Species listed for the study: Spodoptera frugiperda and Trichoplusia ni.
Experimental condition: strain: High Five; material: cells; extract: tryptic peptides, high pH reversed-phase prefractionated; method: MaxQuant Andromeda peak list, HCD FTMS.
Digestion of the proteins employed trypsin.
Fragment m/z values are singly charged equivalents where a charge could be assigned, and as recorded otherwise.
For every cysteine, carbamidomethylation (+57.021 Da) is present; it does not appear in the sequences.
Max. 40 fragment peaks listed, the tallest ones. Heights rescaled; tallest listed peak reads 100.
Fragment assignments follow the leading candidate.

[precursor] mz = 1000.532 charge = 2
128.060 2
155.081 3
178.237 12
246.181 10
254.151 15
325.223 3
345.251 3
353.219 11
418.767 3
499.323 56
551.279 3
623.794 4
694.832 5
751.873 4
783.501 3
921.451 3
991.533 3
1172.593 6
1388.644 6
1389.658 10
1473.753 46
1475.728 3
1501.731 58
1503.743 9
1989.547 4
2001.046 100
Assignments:
m/z 246.181: y2
m/z 254.151: internal PGV
m/z 345.251: y3
m/z 353.219: internal AAIP
m/z 499.323: y5
m/z 623.794: b14(2+)
m/z 694.832: b16(2+)
m/z 921.451: b9
m/z 991.533: p-18(2+)
m/z 1388.644: b16
m/z 1473.753: a17
m/z 1501.731: b17
Proposed sequence: ESPGPREPAGPGGGAAIPGVVK
Confidence: 90%
Mods: none | Calculated monoisotopic mass: 1999.0487 Da | Bonds covered: 6 of 21 | Protein match: Insulin-degrading enzyme (LOC113505516, A0A7E5WU41) | Protein positions: 16-37 | Measured neutral mass: 1999.049 Da